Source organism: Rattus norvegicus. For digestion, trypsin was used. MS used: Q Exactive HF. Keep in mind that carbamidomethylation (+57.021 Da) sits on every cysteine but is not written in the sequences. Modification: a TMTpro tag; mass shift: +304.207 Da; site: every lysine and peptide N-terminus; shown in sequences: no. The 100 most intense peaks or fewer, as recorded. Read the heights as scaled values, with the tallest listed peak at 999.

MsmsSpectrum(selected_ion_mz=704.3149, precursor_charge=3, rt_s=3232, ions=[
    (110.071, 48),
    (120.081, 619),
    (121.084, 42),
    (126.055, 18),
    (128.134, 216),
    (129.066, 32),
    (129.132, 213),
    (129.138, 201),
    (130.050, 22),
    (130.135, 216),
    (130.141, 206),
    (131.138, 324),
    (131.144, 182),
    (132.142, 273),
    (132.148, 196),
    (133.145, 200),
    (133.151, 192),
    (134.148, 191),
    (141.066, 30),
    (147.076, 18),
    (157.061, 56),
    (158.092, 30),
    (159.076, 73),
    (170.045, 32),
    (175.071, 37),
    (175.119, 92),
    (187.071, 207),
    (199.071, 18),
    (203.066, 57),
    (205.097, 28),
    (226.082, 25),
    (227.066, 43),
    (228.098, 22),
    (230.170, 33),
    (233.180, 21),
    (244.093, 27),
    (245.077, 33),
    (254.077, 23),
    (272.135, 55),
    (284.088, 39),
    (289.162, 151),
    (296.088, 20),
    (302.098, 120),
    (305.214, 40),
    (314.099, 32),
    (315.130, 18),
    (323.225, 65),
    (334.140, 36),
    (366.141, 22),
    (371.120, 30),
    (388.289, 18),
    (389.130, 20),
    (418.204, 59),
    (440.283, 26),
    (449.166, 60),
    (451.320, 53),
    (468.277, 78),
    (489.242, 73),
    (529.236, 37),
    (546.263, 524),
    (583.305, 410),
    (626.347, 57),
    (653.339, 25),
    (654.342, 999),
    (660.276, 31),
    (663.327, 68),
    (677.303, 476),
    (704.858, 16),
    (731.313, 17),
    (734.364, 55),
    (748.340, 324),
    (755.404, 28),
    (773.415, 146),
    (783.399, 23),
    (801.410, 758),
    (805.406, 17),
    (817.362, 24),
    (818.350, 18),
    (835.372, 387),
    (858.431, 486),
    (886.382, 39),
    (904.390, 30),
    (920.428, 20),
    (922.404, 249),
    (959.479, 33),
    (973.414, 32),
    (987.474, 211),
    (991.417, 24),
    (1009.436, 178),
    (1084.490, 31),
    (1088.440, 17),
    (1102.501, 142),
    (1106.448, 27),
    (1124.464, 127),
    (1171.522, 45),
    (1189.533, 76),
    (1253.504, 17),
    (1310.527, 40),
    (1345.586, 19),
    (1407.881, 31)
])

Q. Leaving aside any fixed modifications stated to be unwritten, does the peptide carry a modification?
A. No, nothing to report.

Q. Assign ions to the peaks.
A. y1 +R 175.119 | y2 +N 289.162 | y3 +E 418.204 | y4 +A 489.242 | y5 +G 546.263 | y6 +M 677.303 | y7 +A 748.340 | y8 +S 835.372 | y9 +S 922.404 | y10 +S 1009.436 | y11 +D 1124.464 | y12 +E 1253.504 | y13 +G 1310.527 | b1 +Y 468.277 | b2 +D 583.305 | b3 +A 654.342 | b4 +F 801.410 | b5 +G 858.431 | b6 +E 987.474 | b7 +D 1102.501 | b8 +S 1189.533 | y1-NH3 158.092 | y2-NH3 272.135 | y5-NH3 529.236 | y6-NH3 660.276 | y7-NH3 731.313 | y8-H2O 817.362 | y8-NH3 818.350 | y9-H2O 904.390 | y10-H2O 991.417 | y11-H2O 1106.448 | b4-H2O 783.399 | b7-H2O 1084.490 | b8-H2O 1171.522 | b10-H2O 1345.586 | a1 440.283 | a3 626.347 | a4 773.415 | a6 959.479 | internal GA 129.066 | internal SA-H2O 141.066 | internal SS-CO 147.076 | internal SS-H2O 157.061 | internal SA 159.076 | internal SS 175.071 | internal DA 187.071 | internal DS 203.066 | internal FG 205.097 | internal EN-H2O 226.082 | internal ED-H2O 227.066 | internal EN 244.093 | internal ED 245.077 | internal GED-H2O 284.088 | internal GED 302.098 | internal AEN 315.130 | internal DAF 334.140 | internal GEDS 389.130 | internal FGED 449.166 | imm F 120.081 | intact tag 305.214 | reporter ion 128.134 | reporter ion 129.132 | reporter ion 129.138 | reporter ion 130.135 | reporter ion 130.141 | reporter ion 131.138 | reporter ion 131.144 | reporter ion 132.142 | reporter ion 132.148 | reporter ion 133.145 | reporter ion 133.151 | reporter ion 134.148 | imm F isotope 121.084

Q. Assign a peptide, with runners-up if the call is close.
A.
1. YDAFGEDSSSAMGAENR (99%)

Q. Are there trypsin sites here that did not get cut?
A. No site was missed.